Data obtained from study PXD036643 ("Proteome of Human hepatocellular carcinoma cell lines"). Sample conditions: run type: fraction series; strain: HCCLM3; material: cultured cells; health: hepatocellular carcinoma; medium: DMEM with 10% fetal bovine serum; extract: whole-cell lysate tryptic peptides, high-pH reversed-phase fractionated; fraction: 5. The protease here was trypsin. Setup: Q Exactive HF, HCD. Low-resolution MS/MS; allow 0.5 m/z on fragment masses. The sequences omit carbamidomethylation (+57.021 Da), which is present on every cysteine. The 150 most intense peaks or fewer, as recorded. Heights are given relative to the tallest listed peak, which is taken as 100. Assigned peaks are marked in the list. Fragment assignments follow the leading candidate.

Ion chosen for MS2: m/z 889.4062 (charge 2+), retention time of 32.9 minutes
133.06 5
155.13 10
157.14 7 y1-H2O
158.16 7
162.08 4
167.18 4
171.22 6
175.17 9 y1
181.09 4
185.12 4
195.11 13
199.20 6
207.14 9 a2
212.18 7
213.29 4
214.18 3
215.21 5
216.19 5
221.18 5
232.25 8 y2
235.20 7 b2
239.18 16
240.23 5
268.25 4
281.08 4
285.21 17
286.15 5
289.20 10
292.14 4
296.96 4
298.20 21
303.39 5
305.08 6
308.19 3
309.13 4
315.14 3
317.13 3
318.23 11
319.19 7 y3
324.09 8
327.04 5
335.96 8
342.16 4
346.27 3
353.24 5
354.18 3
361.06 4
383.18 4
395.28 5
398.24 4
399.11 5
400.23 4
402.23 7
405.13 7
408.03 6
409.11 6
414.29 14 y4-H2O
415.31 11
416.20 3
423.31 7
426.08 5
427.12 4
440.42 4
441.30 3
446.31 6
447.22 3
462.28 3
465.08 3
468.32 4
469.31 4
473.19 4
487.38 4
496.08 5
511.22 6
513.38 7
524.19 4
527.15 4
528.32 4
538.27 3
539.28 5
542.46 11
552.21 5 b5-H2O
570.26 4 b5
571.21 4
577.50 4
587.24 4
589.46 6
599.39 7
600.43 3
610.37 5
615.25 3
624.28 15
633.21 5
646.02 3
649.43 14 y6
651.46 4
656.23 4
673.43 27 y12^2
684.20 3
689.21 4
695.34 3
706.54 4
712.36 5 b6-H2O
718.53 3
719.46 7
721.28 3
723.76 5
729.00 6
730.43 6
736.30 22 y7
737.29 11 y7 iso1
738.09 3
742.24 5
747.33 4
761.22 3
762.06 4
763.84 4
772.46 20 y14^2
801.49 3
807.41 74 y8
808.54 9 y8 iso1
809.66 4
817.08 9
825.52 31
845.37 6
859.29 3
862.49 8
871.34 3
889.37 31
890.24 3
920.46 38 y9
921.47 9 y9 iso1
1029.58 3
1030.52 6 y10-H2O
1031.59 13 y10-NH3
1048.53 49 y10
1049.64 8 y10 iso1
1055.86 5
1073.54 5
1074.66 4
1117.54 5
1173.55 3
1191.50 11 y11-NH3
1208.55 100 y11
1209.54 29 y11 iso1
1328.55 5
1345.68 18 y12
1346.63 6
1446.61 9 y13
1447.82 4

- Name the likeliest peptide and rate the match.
  1. FSPTHCQIASGCLSGR (prob. 0.99)

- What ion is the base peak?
  The peak at m/z 1208.55 comes from y11, that is, the last 11 residues (CQIASGCLSGR), charge 1+.